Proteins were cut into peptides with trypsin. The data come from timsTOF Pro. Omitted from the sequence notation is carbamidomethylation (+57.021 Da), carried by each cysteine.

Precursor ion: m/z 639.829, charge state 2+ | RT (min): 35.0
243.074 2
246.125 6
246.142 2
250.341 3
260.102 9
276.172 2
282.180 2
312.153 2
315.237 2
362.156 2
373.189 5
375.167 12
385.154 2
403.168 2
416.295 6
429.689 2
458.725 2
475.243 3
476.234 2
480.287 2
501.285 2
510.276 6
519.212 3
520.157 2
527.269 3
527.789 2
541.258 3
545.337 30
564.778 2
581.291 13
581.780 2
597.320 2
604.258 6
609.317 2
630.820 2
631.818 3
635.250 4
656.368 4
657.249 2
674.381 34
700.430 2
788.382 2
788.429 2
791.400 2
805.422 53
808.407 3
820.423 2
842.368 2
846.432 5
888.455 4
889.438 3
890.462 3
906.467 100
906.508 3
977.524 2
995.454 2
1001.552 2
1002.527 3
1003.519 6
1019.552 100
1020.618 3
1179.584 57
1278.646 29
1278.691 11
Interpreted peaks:
* 416.295 = y3
* 545.337 = y4
* 674.381 = y5
* 805.422 = y6
* 906.467 = y7
* 1019.552 = y8
* 510.276 = y8^2+
* 1179.584 = y9
* 260.102 = b2
* 373.189 = b3
* 656.368 = y5-H2O
* 888.455 = y7-H2O
* 889.438 = y7-NH3
* 1001.552 = y8-H2O
* 1002.527 = y8-NH3
* 581.291 = y9-H2O^2+
* 581.780 = y9-NH3^2+
* 630.820 = prec-H2O^2+
* 1278.646 = prec
* 375.167 = int(CLT)
Matches:
1. VCLTMEEIKR | firm
Formula: C53H95N15O17S2
Calculated monoisotopic mass: 1277.6472 Da
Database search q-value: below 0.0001
Neutral mass: 1277.643 Da
Stretches of unproven order: I8-R10